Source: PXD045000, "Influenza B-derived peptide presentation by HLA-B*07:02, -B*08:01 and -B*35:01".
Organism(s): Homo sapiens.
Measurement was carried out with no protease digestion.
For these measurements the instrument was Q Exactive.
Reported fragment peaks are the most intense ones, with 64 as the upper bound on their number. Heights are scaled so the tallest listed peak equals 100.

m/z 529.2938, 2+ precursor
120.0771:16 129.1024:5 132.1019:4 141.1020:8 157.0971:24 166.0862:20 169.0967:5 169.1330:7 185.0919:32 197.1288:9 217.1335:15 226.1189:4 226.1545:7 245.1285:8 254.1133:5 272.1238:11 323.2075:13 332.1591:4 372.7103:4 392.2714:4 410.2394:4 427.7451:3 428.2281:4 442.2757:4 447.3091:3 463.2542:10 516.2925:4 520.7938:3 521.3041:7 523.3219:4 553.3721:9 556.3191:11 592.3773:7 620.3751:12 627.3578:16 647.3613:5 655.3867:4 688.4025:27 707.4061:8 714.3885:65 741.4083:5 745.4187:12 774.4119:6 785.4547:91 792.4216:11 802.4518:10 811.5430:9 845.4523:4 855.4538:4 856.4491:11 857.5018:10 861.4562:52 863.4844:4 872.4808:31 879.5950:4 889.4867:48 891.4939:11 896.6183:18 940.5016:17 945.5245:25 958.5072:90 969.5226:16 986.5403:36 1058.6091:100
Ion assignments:
m/z 132.1019: y(1)
m/z 442.2757: y(4)
m/z 556.3191: y(5)
m/z 627.3578: y(6)
m/z 714.3885: y(7)
m/z 861.4562: y(8)
m/z 958.5072: y(9)
m/z 197.1288: b(2)
m/z 940.5016: y(9)-H2O
m/z 169.1330: a(2)
m/z 332.1591: int PFS
Proposed sequence: VPFSANGRPL
How sure: near certain
Alternatives: nothing close
Formula: C48H76N14O13
Error: +1.3 ppm
Share of listed intensity explained: 27%
Bonds covered: 7 of 9
Protein: Metastasis-associated protein MTA2 (MTA2, O94776)
Species: Homo sapiens
Residues the ladder does not order: G7-P9
Probably co-isolated: SPSPPKPTVF (2+), giving y(1) 166.0862, b(2) 185.0919, b(3) 272.1238, y(4) 463.2542, y(6) 688.4025, y(7) 785.4547, b(8) 792.4216, y(8) 872.4808, b(9) 891.4939